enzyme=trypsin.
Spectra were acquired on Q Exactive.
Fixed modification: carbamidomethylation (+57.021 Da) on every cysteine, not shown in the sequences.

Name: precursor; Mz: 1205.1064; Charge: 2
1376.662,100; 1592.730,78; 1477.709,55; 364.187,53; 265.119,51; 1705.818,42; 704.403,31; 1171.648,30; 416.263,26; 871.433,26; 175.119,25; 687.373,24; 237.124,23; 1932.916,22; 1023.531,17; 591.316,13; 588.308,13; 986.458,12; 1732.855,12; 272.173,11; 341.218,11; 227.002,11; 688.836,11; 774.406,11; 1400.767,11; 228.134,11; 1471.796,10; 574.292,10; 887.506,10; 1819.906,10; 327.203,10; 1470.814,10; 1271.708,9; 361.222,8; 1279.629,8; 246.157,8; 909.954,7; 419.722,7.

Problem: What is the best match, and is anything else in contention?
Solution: TYVLNLIDTPGHVDFAYEVSR [confident, 99%]

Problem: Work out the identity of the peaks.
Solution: 175.119 [y1], 361.222 [y3], 871.433 [y7], 986.458 [y8], 1376.662 [y12], 688.836 [y12(2+)], 1477.709 [y13], 1592.730 [y14], 1705.818 [y15], 909.954 [y16(2+)], 1023.531 [y18(2+)], 265.119 [b2], 364.187 [b3], 591.316 [b5], 704.403 [b6], 574.292 [b5-NH3], 687.373 [b6-NH3], 237.124 [a2], 228.134 [internal-LN], 327.203 [internal-VLN], 341.218 [internal-LNL]

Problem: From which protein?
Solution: Elongation factor 4 (lepA, A1BAD7), residues 88 to 108.